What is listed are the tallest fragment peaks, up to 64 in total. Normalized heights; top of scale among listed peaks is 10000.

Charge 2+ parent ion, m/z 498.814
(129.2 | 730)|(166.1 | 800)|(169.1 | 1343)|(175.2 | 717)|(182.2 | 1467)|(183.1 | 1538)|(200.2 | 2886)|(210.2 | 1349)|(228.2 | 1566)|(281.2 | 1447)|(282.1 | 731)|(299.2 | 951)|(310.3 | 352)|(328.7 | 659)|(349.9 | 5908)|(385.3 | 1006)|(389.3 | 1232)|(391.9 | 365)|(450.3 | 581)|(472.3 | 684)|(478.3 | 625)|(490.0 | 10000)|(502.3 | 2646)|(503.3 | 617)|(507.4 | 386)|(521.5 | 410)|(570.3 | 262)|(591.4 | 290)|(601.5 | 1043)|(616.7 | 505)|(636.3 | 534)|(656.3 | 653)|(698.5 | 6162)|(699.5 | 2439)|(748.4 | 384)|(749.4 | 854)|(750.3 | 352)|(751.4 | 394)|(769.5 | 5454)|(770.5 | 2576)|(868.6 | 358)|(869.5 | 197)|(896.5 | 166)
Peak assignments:
175.2,y1
200.2,a2
210.2,b2-H2O
228.2,b2
281.2,b3-H2O
299.2,b3
349.9,y6++
385.3,y7++
389.3,y3
478.3,b5-NH3
490.0,precursor-H2O++
502.3,y4
503.3,y4 M+1
591.4,b6-NH3
601.5,y5
698.5,y6
699.5,y6 M+1
751.4,y7-H2O
769.5,y7
770.5,y7 M+1
868.6,y8
869.5,y8 M+1
Sequence: QVAPVLLTR (prob. 99%)
Modifications: none | Calculated monoisotopic mass: 995.6128 Da | Bonds covered: 7 of 8 | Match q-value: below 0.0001

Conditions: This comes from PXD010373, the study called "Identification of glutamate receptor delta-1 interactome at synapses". The sample originates from Mus musculus. Proteins were proteolysed with trypsin. Recorded with HCD fragmentation (instrument: Orbitrap Fusion Lumos). Fragment tolerance: 0.5 m/z.